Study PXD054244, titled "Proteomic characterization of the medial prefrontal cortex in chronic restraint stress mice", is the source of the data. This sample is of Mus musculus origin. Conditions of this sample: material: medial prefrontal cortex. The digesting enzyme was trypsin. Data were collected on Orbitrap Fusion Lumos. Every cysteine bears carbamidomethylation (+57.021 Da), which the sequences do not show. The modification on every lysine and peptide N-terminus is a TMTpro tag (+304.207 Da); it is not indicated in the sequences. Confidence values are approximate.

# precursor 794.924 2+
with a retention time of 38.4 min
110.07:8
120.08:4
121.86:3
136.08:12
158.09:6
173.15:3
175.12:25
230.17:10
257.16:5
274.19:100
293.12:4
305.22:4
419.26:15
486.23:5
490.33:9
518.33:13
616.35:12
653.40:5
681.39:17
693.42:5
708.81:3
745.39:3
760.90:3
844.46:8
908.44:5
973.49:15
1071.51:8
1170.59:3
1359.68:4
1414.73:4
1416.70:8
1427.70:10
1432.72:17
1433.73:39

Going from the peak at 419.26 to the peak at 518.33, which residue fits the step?
The gap equals 99.07 and corresponds to valine (V), which has a residue mass of 99.07.

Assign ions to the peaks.
| m/z | ion |
|---|---|
| 175.12 | y1 |
| 274.19 | y2 |
| 616.35 | y5 |
| 745.39 | y6 |
| 1071.51 | y8 |
| 1170.59 | y9 |
| 419.26 | b1 |
| 518.33 | b2 |
| 681.39 | b3 |
| 844.46 | b4 |
| 973.49 | b5 |
| 1414.73 | b9 |
| 158.09 | y1-NH3 |
| 257.16 | y2-NH3 |
| 486.23 | y4-NH3 |
| 490.33 | a2 |
| 653.40 | a3 |
| 136.08 | imm(Y) |
| 305.22 | tag ion |

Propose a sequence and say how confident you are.
NVYYELNDVR [0.99]

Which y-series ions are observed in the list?
y1, y2, y5, y6, y8 and y9.

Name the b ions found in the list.
b1, b2, b3, b4, b5 and b9.

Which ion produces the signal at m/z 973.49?
Assignment for m/z 973.49: b5, i.e. the first 5 residues (NVYYE), charge 1+.

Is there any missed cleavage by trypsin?
No missed cleavages.